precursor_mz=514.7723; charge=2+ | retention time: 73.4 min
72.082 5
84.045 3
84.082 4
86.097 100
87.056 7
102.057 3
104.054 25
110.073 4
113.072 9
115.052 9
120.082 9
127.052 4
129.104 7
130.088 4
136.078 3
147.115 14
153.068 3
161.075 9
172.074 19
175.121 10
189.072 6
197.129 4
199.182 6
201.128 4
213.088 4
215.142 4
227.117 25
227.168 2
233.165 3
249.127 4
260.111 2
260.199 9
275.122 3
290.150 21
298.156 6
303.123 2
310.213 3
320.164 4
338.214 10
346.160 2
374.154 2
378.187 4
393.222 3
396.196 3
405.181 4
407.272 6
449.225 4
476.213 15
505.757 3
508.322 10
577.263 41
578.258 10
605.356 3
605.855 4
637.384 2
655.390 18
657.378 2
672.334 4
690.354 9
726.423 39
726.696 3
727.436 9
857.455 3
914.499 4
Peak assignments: y1 147.115, y2 260.199, y3 407.272, y4 508.322, y5 655.390, y6 726.423, y8 914.499, b2 115.052, b3 172.074, b5 374.154, y1-18 129.104, y1-17 130.088, y5-18 637.384, a2 87.056, a5 346.160, internal-GM-28 161.075, internal-GM 189.072, internal-FT 249.127, internal-GMA 260.111, internal-AFT 320.164, internal-FTF-18 378.187, internal-FTF 396.196, imm K-17 84.082, imm L/I 86.097, imm M 104.054, imm F 120.082
Likeliest peptide: GGGMAFTFLK (99%)
PTMs: none
Elemental formula: C48H73N11O12S
Calculated mass: 1027.5161 Da
Mass error: +13.6 ppm
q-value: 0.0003
Taxon: Homo sapiens
Neutral mass: 1027.530 Da
Peptide ends: one end was not made by the enzyme
Order not shown by the fragments: none

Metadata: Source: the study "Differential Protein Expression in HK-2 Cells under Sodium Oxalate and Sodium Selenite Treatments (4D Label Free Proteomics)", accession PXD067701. Organism of origin: Homo sapiens. The sample: strain: HK-2; material: cells. Cleaved with trypsin. Acquisition details: instrument Q Exactive, fragmentation HCD.